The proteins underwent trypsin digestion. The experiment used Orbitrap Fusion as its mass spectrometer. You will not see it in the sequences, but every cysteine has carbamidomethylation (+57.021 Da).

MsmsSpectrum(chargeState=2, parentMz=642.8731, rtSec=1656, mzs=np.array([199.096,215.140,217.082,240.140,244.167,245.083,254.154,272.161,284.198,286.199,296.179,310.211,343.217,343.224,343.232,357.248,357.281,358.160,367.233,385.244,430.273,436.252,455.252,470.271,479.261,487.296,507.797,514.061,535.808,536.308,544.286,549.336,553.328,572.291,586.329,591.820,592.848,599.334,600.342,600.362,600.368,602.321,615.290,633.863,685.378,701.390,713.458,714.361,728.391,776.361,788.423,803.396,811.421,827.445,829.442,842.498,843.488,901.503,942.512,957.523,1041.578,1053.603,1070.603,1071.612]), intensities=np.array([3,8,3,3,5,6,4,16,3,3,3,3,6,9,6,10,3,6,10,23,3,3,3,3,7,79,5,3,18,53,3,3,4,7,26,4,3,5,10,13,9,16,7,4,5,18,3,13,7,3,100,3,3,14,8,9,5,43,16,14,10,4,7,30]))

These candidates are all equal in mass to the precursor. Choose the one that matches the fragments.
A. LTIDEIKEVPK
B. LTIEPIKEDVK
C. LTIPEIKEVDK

A, namely LTIDEIKEVPK.

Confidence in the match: 0.99
What each peak is:
586.329 y10++
535.808 y9++
942.512 b8
957.523 y8
1041.578 b9
842.498 y7
600.368 y5
215.140 b2
572.291 b5
479.261 y8++
1070.603 y9
358.160 internal IDE
343.232 y3
244.167 y2
685.378 b6
1053.603 y9-NH3
633.863 parent-H2O++
713.458 y6
310.211 b3-H2O
455.252 y4-NH3
Likely co-fragmented peptide: TIGLISVDPSKR (2+, m/z 643.38): b3 272.161, b4 385.244, y4 487.296, y5 602.321, y6 701.390, y7 788.423, y8 901.503, y10 1071.612